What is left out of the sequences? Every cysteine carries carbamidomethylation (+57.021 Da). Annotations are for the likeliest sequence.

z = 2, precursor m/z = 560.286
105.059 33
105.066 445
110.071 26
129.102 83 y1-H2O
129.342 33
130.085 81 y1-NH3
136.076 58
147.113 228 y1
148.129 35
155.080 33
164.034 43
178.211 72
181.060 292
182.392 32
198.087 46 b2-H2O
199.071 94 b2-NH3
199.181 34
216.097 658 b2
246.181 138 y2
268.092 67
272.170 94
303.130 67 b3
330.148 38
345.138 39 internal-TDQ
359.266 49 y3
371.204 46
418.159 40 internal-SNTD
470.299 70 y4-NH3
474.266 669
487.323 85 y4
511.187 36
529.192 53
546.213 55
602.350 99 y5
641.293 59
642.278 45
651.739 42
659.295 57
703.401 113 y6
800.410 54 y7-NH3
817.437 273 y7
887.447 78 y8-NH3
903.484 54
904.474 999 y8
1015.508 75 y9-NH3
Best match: SQSNTDQLVK
Assignment confidence: confident, 99%
Alternatives: none close
Mods: none; Chemical formula: C45H78N14O19; Theoretical neutral mass: 1118.5568 Da; Backbone bonds with an ion: 8 of 9; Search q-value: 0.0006; Observed mass: 1118.557 Da

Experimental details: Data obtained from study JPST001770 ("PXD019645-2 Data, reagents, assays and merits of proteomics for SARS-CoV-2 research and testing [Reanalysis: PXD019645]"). The enzyme used for digestion was trypsin. Spectra from Orbitrap Fusion Lumos.